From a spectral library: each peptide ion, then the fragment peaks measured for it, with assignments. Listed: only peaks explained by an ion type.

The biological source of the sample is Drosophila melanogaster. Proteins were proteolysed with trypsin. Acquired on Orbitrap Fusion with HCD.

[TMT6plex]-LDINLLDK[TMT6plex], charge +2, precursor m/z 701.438
mz=228.1338 int=4 = internal IN
mz=229.1179 int=2 = internal DI
mz=230.1698 int=100 = whole tag
mz=315.2586 int=18 = a1
mz=341.2176 int=2 = internal INL
mz=343.1603 int=4 = internal DIN
mz=343.2534 int=25 = b1
mz=376.2748 int=91 = y1
mz=456.2441 int=4 = internal DINL
mz=458.2802 int=92 = b2
mz=491.3017 int=26 = y2
mz=543.3693 int=6 = a3
mz=571.3643 int=20 = b3
mz=604.3856 int=28 = y3
mz=657.4123 int=9 = a4
mz=685.4070 int=43 = b4
mz=692.4329 int=5 = precursor-H2O++
mz=692.9260 int=11 = precursor-NH3++
mz=717.4698 int=16 = y4
mz=770.4957 int=12 = a5
mz=798.4911 int=31 = b5
mz=814.4859 int=5 = y5-NH3
mz=831.5126 int=25 = y5
mz=883.5788 int=3 = a6
mz=911.5749 int=19 = b6
mz=944.5963 int=28 = y6
mz=1009.5750 int=2 = b7-NH3
mz=1026.6013 int=44 = b7
mz=1042.5983 int=2 = y7-NH3
mz=1059.6226 int=20 = y7
Reliability: 99%

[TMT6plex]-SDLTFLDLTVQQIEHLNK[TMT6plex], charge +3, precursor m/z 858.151
mz=120.0807 int=15 = immonium F
mz=173.1281 int=4 = internal TV-CO
mz=201.1230 int=9 = internal TV
mz=223.1549 int=4 = internal HL-CO
mz=228.1338 int=6 = internal VQ
mz=229.1178 int=9 = internal DL
mz=230.1697 int=44 = whole tag
mz=239.1132 int=4 = internal EH-CO
mz=249.0979 int=4 = internal EH-H2O
mz=251.1496 int=4 = internal HL
mz=257.1240 int=10 = internal QQ
mz=267.1080 int=6 = internal EH
mz=312.1547 int=14 = internal DLT-H2O
mz=317.2017 int=4 = b1
mz=330.1648 int=6 = internal DLT
mz=356.1917 int=4 = internal VQQ
mz=370.7335 int=15 = y4++
mz=376.1856 int=11 = internal FLD
mz=376.2747 int=33 = y1
mz=380.1915 int=6 = internal IEH
mz=432.2281 int=23 = b2
mz=473.2912 int=7 = y2-NH3
mz=490.3174 int=65 = y2
mz=545.3118 int=15 = b3
mz=603.4014 int=63 = y3
mz=628.3489 int=12 = b4-H2O
mz=646.3593 int=45 = b4
mz=740.4600 int=50 = y4
mz=765.4325 int=6 = a5
mz=775.4167 int=7 = b5-H2O
mz=793.4279 int=58 = b5
mz=851.4911 int=9 = y5-H2O
mz=869.5026 int=39 = y5
mz=906.5121 int=29 = b6
mz=982.5864 int=20 = y6
mz=1021.5381 int=100 = b7
mz=1092.6301 int=4 = y7-H2O
mz=1093.6196 int=10 = y7-NH3
mz=1110.6440 int=11 = y7
mz=1134.6221 int=25 = b8
mz=1217.6583 int=25 = b9-H2O
mz=1221.6757 int=9 = y8-NH3
mz=1235.6693 int=19 = b9
mz=1238.7018 int=10 = y8
mz=1316.7261 int=12 = b10-H2O
mz=1334.7393 int=7 = b10
mz=1337.7728 int=4 = y9
mz=1462.7971 int=5 = b11
mz=1590.8560 int=4 = b12
Reliability: 99%

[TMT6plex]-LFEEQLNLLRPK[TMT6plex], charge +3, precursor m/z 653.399
mz=120.0810 int=5 = immonium F
mz=228.1346 int=6 = internal LN
mz=230.1704 int=80 = whole tag
mz=237.1682 int=6 = y2++
mz=277.1185 int=6 = internal FE
mz=306.7054 int=3 = y3-NH3++
mz=315.2597 int=21 = a1
mz=343.2546 int=33 = b1
mz=371.7610 int=4 = y4++
mz=376.2762 int=15 = y1
mz=406.1614 int=4 = internal FEE
mz=428.3030 int=5 = y5++
mz=462.3284 int=4 = a2
mz=473.3291 int=100 = y2
mz=476.8110 int=4 = y6-NH3++
mz=485.3247 int=4 = y6++
mz=490.3234 int=18 = b2
mz=541.8671 int=4 = y7++
mz=591.3715 int=5 = a3
mz=605.8967 int=15 = y8++
mz=612.4045 int=25 = y3-NH3
mz=619.3666 int=29 = b3
mz=629.4311 int=7 = y3
mz=647.3978 int=4 = precursor-H2O+++
mz=647.7281 int=10 = precursor-NH3+++
mz=670.4178 int=16 = y9++
mz=720.4148 int=5 = a4
mz=725.4892 int=15 = y4-NH3
mz=734.9399 int=13 = y10++
mz=742.5157 int=7 = y4
mz=743.4368 int=11 = b10++
mz=748.4096 int=29 = b4
mz=799.9619 int=4 = y11-NH3++
mz=808.4744 int=43 = y11++
mz=838.5736 int=6 = y5-NH3
mz=848.4743 int=5 = a5
mz=855.6002 int=5 = y5
mz=876.4690 int=40 = b5
mz=952.6168 int=7 = y6-NH3
mz=969.6434 int=12 = y6
mz=989.5535 int=12 = b6
mz=1082.7277 int=7 = y7
mz=1103.5962 int=16 = b7
mz=1210.7866 int=5 = y8
mz=1216.6807 int=4 = b8
mz=1339.8300 int=4 = y9
Reliability: 99%

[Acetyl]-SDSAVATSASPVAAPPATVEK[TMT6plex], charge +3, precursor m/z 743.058
mz=141.1021 int=7 = internal AP-CO
mz=169.0970 int=10 = internal AP
mz=169.1334 int=13 = internal PV-CO
mz=195.1126 int=4 = internal PP
mz=197.1282 int=13 = internal PV
mz=227.0659 int=19 = b2-H2O
mz=230.1698 int=35 = whole tag
mz=245.0764 int=4 = b2
mz=252.1338 int=4 = internal PAT-H2O
mz=266.1494 int=11 = internal APP
mz=268.1651 int=20 = internal PVA
mz=270.1444 int=7 = internal PAT
mz=284.1600 int=7 = internal SPV
mz=304.1133 int=9 = a3
mz=314.0977 int=100 = b3-H2O
mz=332.1082 int=23 = b3
mz=339.2019 int=11 = internal PVAA
mz=355.1969 int=8 = internal ASPV
mz=367.1969 int=7 = internal PPAT
mz=376.2750 int=35 = y1
mz=385.1346 int=95 = b4-H2O
mz=403.1452 int=72 = b4
mz=428.2599 int=7 = y6-H2O++
mz=437.2649 int=14 = y6++
mz=476.7858 int=5 = y7-H2O++
mz=485.7913 int=67 = y7++
mz=502.2136 int=38 = b5
mz=505.3175 int=49 = y2
mz=573.2507 int=15 = b6
mz=595.3076 int=5 = internal PPATVE
mz=604.3859 int=24 = y3
mz=674.2983 int=4 = b7
mz=705.4336 int=30 = y4
mz=776.4705 int=22 = y5
mz=855.5121 int=4 = y6-H2O
mz=873.5234 int=45 = y6
mz=952.5658 int=7 = y7-H2O
mz=970.5759 int=89 = y7
mz=1041.6128 int=11 = y8
mz=1112.6499 int=6 = y9
mz=1308.7709 int=4 = y11
mz=1309.7742 int=4 = y11 isotope
Reliability: 99%